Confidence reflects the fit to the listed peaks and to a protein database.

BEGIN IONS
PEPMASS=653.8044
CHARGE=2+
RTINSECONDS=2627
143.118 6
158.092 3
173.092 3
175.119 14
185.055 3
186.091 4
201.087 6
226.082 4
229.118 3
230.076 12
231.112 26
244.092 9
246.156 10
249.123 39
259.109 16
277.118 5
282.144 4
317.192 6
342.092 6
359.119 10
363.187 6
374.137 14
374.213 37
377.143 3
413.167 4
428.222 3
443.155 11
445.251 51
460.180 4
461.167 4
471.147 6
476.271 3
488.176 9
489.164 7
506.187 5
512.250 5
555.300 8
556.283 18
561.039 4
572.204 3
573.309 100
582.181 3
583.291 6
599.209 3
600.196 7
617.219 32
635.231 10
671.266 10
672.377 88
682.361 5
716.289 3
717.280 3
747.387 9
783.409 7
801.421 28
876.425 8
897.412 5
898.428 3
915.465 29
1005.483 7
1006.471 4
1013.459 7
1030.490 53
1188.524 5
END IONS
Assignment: EFDNEVQAGAAR - very high
PTMs: none | Formula: C54H83N17O21 | Monoisotopic mass: 1305.5949 Da | Precursor error: -0.5 ppm | Explained intensity: 77% | Backbone bonds with an ion: 10 of 11 | Source protein: U1 small nuclear ribonucleoprotein A (SNRPA, P09012) | Protein positions: 250-261 | Measured neutral mass: 1305.594 Da
Marked peaks: y6 at 573.309, y7 at 672.377, y10 at 1030.490, y5 at 445.251, a2 at 249.123, y4 at 374.213, b5-18 at 617.219, y9 at 915.465, y8 at 801.421, y6-17 at 556.283, b2-18 at 259.109, y1 at 175.119, b3-18 at 374.137, DN internal at 230.076, DNE internal at 359.119, y2 at 246.156, b5 at 635.231, b4-18 at 488.176, NE internal at 244.092, y10-17 at 1013.459, b4-17 at 489.164, y8-18 at 783.409, y3 at 317.192, b2 at 277.118, b4 at 506.187, NE-18 internal at 226.082, b6-18 at 716.289, FDN internal at 377.143, EV internal at 229.118, y1-17 at 158.092, y5-17 at 428.222

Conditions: Species sampled: Homo sapiens. The sample: strain: NB4; material: cells; medium: RPMI-1640; method: label-free nanoLC-MS/MS, Q Exactive, Top10 HCD. The fragments were produced by HCD.